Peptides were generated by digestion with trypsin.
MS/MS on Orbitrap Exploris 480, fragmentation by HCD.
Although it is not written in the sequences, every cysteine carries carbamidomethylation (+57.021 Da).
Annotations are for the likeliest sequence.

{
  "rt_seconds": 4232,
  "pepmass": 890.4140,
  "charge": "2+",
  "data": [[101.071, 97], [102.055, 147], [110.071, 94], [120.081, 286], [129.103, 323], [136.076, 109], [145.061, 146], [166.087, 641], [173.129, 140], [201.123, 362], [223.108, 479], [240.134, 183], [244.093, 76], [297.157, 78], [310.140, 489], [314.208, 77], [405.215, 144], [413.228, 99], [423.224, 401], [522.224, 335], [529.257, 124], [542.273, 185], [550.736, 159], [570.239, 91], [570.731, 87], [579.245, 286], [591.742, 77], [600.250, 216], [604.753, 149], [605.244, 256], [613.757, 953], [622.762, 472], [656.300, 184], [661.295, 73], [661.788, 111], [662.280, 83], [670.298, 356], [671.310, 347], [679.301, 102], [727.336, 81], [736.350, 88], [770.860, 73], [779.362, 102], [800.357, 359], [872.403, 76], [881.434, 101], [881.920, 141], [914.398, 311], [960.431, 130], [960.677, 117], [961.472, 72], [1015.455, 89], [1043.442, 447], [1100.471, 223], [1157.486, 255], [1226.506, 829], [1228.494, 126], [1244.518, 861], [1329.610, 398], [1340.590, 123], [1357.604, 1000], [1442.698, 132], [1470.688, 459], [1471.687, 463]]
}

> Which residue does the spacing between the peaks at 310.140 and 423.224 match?
Here the gap is 113.084, a match for leucine or isoleucine (L/I) with its residue mass of 113.084.

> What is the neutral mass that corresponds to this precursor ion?
1778.813 Da, found by subtracting 1.00728 from the m/z and multiplying the difference by 2.

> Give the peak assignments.
166.087 -> y1 +F, 223.108 -> y2 +G, 310.140 -> y3 +S, 423.224 -> y4 +L, 413.228 -> b3 +RQQ, 542.273 -> b4 +E, 671.310 -> b5 +E, 800.357 -> b6 +E, 914.398 -> b7 +N, 1043.442 -> b8 +E, 522.224 -> b8^2+, 1100.471 -> b9 +G, 550.736 -> b9^2+, 1157.486 -> b10 +G, 579.245 -> b10^2+, 1244.518 -> b11 +S, 622.762 -> b11^2+, 1357.604 -> b12 +I, 679.301 -> b12^2+, 1470.688 -> b13 +L, 779.362 -> b14^2+ +S, 405.215 -> y4-H2O, 570.239 -> b10-H2O^2+, 570.731 -> b10-NH3^2+, 1226.506 -> b11-H2O, 613.757 -> b11-H2O^2+, 670.298 -> b12-H2O^2+, 727.336 -> b13-NH3^2+, 1329.610 -> a12, 1442.698 -> a13, 145.061 -> int(GS), 173.129 -> int(SI-CO), 201.123 -> int(SI), 244.093 -> int(EN), 314.208 -> int(SIL), 101.071 -> Imm-Q, 102.055 -> Imm-E, 120.081 -> Imm-F, 1471.687 -> b13 iso1

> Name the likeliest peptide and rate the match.
RQQEEENEGGSILSGF, 0.99

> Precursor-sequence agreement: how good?
The mass error is +3.6 ppm, as the calculated m/z is 890.4108.

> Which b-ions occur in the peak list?
b3, b4, b5, b6, b7, b8, b9, b10, b11, b12, b13 and b14.

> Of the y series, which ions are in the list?
y1, y2, y3 and y4.